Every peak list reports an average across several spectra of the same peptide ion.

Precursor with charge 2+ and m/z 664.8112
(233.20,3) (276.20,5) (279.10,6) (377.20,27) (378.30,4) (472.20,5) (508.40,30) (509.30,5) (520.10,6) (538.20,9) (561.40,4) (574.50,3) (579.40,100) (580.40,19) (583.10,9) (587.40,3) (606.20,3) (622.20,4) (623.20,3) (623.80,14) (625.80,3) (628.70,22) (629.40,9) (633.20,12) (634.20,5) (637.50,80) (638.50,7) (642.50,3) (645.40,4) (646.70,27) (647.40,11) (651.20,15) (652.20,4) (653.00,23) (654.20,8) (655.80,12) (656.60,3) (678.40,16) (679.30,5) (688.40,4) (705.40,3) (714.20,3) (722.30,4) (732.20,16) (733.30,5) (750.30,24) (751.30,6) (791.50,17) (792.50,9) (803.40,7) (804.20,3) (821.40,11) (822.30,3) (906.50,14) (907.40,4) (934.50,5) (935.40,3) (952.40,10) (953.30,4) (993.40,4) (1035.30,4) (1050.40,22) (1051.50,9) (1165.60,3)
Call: YDGSDLVAMTTR
Est. probability: 99%
Explained intensity: 60%
Bond coverage: 9 of 11
Taxon: Rattus norvegicus
Residues the ladder does not order: G3-S4, T11-R12
Marked peaks: 579.40 is y5, 508.40 is y4, 377.20 is y3, 750.30 is b7, 1050.40 is y10, 580.40 is y5 iso1, 791.50 is y7, 678.40 is y6, 651.20 is b6, 906.50 is y8, 655.80 is precursor-18^2, 633.20 is b6-18, 821.40 is b8, 952.40 is b9, 538.20 is b5, 1051.50 is y10 iso1, 792.50 is y7 iso1, 803.40 is b8-18, 751.30 is b7 iso1, 520.10 is b5-18, 279.10 is b2, 276.20 is y2, 679.30 is y6 iso1, 509.30 is y4 iso1, 934.50 is b9-18, 634.20 is b6-18 iso1, 652.20 is b6 iso1, 907.40 is y8 iso1, 378.30 is y3 iso1, 953.30 is b9 iso1, 561.40 is y5-18, 822.30 is b8 iso1, 935.40 is b9-18 iso1, 1165.60 is y11

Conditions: The biological source of the sample is Rattus norvegicus. The fragments were produced by CID. Fragment m/z values are accurate only to about 0.5.